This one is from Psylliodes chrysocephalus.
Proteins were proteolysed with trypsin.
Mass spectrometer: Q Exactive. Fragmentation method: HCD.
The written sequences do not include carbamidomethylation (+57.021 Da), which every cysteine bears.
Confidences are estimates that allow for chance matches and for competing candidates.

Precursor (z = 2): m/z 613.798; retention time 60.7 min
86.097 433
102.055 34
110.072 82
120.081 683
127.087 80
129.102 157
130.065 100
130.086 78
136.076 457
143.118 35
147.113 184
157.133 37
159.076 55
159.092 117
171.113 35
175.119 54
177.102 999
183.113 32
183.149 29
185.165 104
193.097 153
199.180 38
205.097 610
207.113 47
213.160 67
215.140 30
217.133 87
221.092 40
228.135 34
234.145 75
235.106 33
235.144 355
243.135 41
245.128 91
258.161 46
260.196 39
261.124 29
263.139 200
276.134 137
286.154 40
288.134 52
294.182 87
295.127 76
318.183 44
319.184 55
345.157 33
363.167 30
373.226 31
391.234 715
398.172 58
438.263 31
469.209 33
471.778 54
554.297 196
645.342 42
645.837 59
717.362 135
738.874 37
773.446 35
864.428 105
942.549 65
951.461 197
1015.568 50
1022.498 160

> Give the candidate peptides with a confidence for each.
- GFASFYYPFK | very high

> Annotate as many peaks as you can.
177.10 a2, 391.23 y3, 120.08 Imm-F, 205.10 b2, 136.08 Imm-Y, 951.46 y7, 554.30 y4, 147.11 y1, 1022.50 y8, 129.10 y1-H2O, 276.13 b3, 717.36 y5, 864.43 y6, 245.13 internal PF, 217.13 internal PF-CO, 294.18 y2, 130.09 y1-NH3, 398.17 internal SFY, 159.08 internal AS, 207.11 internal SF-CO, 235.11 internal SF, 469.21 internal ASFY, 345.16 b4-H2O, 373.23 y3-H2O, 363.17 b4, 261.12 internal YP

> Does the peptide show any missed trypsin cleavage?
No, none.

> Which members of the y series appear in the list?
y1, y2, y3, y4, y5, y6, y7 and y8.

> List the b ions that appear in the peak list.
b2, b3 and b4.